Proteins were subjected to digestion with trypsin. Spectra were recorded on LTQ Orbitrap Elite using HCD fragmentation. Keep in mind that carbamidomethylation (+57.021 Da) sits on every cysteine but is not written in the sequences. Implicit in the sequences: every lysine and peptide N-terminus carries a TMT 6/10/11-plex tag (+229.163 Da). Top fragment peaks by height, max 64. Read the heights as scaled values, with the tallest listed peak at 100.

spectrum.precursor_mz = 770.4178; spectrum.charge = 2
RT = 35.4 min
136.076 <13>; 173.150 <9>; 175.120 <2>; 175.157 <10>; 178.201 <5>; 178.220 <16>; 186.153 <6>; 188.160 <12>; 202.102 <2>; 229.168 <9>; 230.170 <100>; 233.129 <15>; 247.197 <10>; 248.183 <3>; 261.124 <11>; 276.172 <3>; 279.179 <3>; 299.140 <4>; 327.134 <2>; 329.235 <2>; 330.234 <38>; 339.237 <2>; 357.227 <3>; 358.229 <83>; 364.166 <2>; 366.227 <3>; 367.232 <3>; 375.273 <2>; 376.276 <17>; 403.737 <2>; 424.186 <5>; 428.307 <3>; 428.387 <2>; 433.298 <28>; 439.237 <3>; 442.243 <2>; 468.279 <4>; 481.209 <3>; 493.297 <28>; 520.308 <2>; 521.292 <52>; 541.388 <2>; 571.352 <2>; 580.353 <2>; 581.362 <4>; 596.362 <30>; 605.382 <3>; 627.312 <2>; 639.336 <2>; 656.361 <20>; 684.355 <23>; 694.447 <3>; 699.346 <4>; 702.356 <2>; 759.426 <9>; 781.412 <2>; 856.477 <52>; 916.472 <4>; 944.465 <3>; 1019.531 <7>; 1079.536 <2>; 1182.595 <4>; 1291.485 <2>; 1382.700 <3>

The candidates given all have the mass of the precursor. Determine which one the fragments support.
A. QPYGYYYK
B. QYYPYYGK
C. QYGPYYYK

B - QYYPYYGK.

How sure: high, 99%
Assigned peaks: 376.276 y1, 433.298 y2, 596.362 y3, 759.426 y4, 856.477 y5, 1019.531 y6, 1182.595 y7, 358.229 b1, 521.292 b2, 684.355 b3, 781.412 b4, 944.465 b5, 330.234 a1, 493.297 a2, 656.361 a3, 916.472 a5, 233.129 int YP-CO, 261.124 int YP, 299.140 int YY-CO, 327.134 int YY, 424.186 int YYP, 481.209 int PYYG, 136.076 immonium Y, 230.170 cleaved tag